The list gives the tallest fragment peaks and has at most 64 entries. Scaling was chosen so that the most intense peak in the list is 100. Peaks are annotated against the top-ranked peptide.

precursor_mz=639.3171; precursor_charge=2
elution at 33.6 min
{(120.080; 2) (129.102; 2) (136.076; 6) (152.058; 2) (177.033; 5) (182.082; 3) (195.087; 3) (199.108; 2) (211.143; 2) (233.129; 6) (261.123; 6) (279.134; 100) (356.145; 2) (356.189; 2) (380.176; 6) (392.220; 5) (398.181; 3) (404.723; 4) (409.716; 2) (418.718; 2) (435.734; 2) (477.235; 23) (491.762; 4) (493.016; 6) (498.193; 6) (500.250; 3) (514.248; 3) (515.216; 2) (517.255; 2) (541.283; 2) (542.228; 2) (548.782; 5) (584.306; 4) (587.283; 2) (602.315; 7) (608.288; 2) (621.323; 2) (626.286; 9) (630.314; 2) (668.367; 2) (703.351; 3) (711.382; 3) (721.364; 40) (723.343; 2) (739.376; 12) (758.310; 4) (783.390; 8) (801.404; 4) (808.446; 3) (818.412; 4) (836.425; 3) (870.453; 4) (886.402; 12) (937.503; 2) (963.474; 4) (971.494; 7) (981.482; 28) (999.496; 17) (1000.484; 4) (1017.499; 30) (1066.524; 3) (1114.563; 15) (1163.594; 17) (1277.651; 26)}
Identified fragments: {"136.076": "immonium Y", "182.082": "y1+", "195.087": "internal HG", "211.143": "internal LP", "233.129": "a2+", "261.123": "b2+", "279.134": "y2+", "380.176": "b3-H2O+", "392.220": "y3+", "398.181": "b3+", "500.250": "b9++", "542.228": "b5+", "548.782": "b10++", "630.314": "prec-H2O++", "758.310": "b7+", "886.402": "b8+", "971.494": "a9+", "981.482": "b9-H2O+", "999.496": "b9+", "1000.484": "y9-NH3+", "1017.499": "y9+", "1114.563": "y10+"}
Sequence: YPHGSTDKLPY (99%)
Modifications: none | Calculated mass: 1276.6088 Da | Mass error: +8.5 ppm | Protein's organism: Homo sapiens

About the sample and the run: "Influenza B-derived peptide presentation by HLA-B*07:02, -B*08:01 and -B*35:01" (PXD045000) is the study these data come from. The sample was obtained from Homo sapiens. Experimental condition: strain: C1R.B*35:01; material: B-lymphoblastoid cells; genotype: transfected with HLA-B*35:01; treatment: uninfected; extract: HLA class I peptides immunopurified with W6/32 antibody; fraction: pool 4. The peptides were not produced by a protease digestion step. The measurements were made on Q Exactive.